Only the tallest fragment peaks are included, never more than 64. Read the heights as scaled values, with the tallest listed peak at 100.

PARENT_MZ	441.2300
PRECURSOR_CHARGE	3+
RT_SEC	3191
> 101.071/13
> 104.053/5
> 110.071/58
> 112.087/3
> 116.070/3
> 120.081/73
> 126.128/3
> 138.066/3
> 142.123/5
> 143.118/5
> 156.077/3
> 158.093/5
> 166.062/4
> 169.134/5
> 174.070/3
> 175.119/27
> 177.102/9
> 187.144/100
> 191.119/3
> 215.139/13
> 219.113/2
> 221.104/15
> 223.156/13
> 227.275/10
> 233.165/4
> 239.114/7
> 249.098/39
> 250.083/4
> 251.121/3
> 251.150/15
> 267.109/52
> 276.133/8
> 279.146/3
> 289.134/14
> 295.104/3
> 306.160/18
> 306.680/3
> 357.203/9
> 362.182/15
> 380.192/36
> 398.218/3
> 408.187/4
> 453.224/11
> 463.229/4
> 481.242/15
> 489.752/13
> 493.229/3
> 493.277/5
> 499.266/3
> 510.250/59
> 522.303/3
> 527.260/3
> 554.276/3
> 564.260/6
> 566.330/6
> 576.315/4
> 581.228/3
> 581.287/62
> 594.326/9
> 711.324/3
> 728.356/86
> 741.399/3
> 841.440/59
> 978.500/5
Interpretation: TLEHLFAGFMR [very strong]
Elemental formula: C61H92N16O15S; Error: +2.5 ppm; Cleavages seen: 9 of 10; Precursor neutral mass: 1320.668 Da; Residues whose order the peaks leave open: T1-L2
Fragment assignments:
187.144 a(2)
728.356 y(6)
120.081 immonium F
581.287 y(5)
841.440 y(7)
510.250 y(4)
110.071 immonium H
267.109 internal-EH
249.098 internal-EH-18
380.192 internal-LEH
175.119 y(1)
306.160 y(2)
362.182 internal-LEH-18
481.242 b(4)
251.150 internal-HL
289.134 y(2)-17
223.156 internal-HL-28
489.752 y(8)(2+)
215.139 b(2)
453.224 y(3)
594.326 b(5)
276.133 internal-FAG
239.114 internal-EH-28
566.330 a(5)
564.260 y(5)-17
158.093 y(1)-17
104.053 immonium M
978.500 y(8)
493.277 internal-LEHL
463.229 b(4)-18
576.315 b(5)-18
398.218 internal-HLF
112.087 immonium R-17
191.119 internal-FA-28
554.276 y(9)(2+)
711.324 y(6)-17
527.260 internal-EHLF
741.399 b(6)
219.113 internal-FA

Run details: The digest was prepared with trypsin. Ions fragmented via HCD.